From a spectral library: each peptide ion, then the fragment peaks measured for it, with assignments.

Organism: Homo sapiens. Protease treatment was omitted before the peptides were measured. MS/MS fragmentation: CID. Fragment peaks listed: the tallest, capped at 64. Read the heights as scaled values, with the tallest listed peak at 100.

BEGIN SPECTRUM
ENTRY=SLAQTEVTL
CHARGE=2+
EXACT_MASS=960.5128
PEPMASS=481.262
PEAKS
151.13, 3
151.14, 4
173.13, 4 = a2
178.24, 6
199.17, 8
201.12, 4 = b2
215.14, 4 = y2-H2O
231.17, 13
233.15, 10 = y2
245.19, 3
263.14, 5
274.17, 3
299.17, 5
316.13, 3
332.22, 10 = y3
349.18, 3
359.23, 20
393.21, 4
400.22, 6 = b4
401.18, 6
406.72, 34
415.23, 13
415.26, 6
422.27, 5
427.26, 3
430.27, 89
435.27, 3
435.76, 3
436.27, 27
437.24, 7
457.77, 3
459.67, 7
461.26, 3 = y4
462.22, 4
463.26, 22
463.75, 18
495.21, 4
497.23, 8
498.29, 3
499.30, 6
514.26, 100
543.35, 6
562.31, 7 = y5
568.27, 3
585.30, 26
630.31, 13 = b6
646.33, 12
663.30, 3
687.40, 7
698.34, 3
699.42, 4
711.37, 3 = b7-H2O
713.36, 27
716.37, 3
729.38, 10 = b7
746.38, 4
780.44, 3
787.44, 3
796.40, 3
800.49, 6
812.43, 30
829.42, 7
830.43, 8 = b8
843.37, 3
END SPECTRUM
Probability correct: 0.95

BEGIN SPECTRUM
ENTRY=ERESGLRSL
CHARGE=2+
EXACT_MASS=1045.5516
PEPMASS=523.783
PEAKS
151.13, 10
151.14, 3
178.24, 8
178.25, 4
217.14, 4
219.13, 5 = y2
251.11, 5
268.14, 5 = b2-H2O
269.12, 7 = b2-NH3
286.15, 6 = b2
299.06, 3
300.06, 4
301.06, 10
303.06, 3
358.21, 3 = y3-NH3
375.24, 6 = y3
397.18, 4 = b3-H2O
400.72, 3
402.72, 9
405.71, 15 = b7-H2O++
414.72, 22 = b7++
415.19, 6 = b3
423.72, 6
449.20, 3
449.23, 5 = b8-H2O++
450.26, 6 = y8-H2O++
450.75, 3 = y8-NH3++
456.72, 5
457.71, 4
458.20, 3
458.24, 63 = b8++
459.26, 100 = y8++
465.23, 14
467.24, 68
479.26, 3
492.21, 27
497.26, 5
499.19, 5
499.77, 4
505.19, 4
505.24, 5
505.28, 6
505.77, 18
506.27, 18
507.10, 16
508.78, 4
545.34, 7 = y5
559.24, 3 = b5
614.36, 3 = y6-H2O
632.37, 23 = y6
654.32, 6 = b6-H2O
670.32, 3
672.33, 6 = b6
743.40, 5 = y7-H2O
749.33, 3
761.42, 22 = y7
767.35, 4
783.40, 3
785.36, 3
793.39, 7
801.41, 10
811.41, 3 = b7-NH3
826.46, 4
896.39, 4
END SPECTRUM
Probability correct: 0.99

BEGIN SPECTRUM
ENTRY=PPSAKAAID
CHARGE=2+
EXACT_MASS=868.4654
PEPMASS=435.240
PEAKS
151.13, 21
157.13, 4
175.12, 9
178.24, 10
178.25, 14
195.11, 5 = b2
203.14, 7
208.95, 5
210.95, 23
212.95, 5
247.13, 6 = y2
297.68, 14
306.20, 5
320.19, 5
320.92, 20
322.92, 79
324.91, 24
338.15, 6
351.15, 9
354.72, 67
360.16, 18
368.72, 51 = b8++
369.16, 29
369.19, 47
377.73, 11
386.71, 100 = y8++
390.72, 9
407.69, 13
411.71, 8
412.66, 27
413.68, 4
416.70, 25
417.65, 6
475.26, 5
475.59, 5
481.28, 14 = b5
490.29, 8
508.28, 17
508.61, 9
508.94, 5
531.28, 7
534.31, 6 = b6-H2O
540.28, 4
540.62, 6
545.96, 11
546.29, 19
546.63, 13
549.95, 6
550.28, 5
552.31, 4 = b6
563.26, 5
572.27, 5
588.34, 5 = y6
594.36, 8
623.35, 11 = b7
638.30, 9
639.38, 5
666.29, 9
675.37, 20 = y7
719.31, 13
736.43, 7 = b8
737.32, 31
737.38, 5
772.42, 26 = y8
END SPECTRUM
Probability correct: 0.99

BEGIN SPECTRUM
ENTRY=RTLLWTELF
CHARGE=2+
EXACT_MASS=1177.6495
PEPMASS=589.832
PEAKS
166.09, 1 = y1
178.24, 4
178.25, 10
258.15, 1 = b2
279.17, 17 = y2
344.18, 7 = TEL internal
371.24, 1 = b3
408.21, 3 = y3
441.74, 8 = b7-H2O++
450.75, 8 = b7++
484.32, 14 = b4
484.78, 3
489.28, 1
493.29, 27
493.33, 1
498.29, 21 = b8-H2O++
507.25, 1
507.29, 100 = b8++
509.26, 29 = y4
547.76, 1
548.61, 1
564.96, 7
566.83, 3
568.59, 1
571.82, 7
572.27, 1
603.57, 4
610.73, 1
614.11, 1
630.29, 1
636.32, 1
640.52, 1
641.56, 3
647.40, 1
670.40, 50 = b5
695.34, 11 = y5
702.67, 1
712.39, 1
740.31, 1
771.45, 11 = b6
799.44, 1
808.42, 1 = y6
827.50, 2
900.49, 57 = b7
908.34, 1
1013.58, 59 = b8
1096.76, 1
END SPECTRUM
Probability correct: 0.99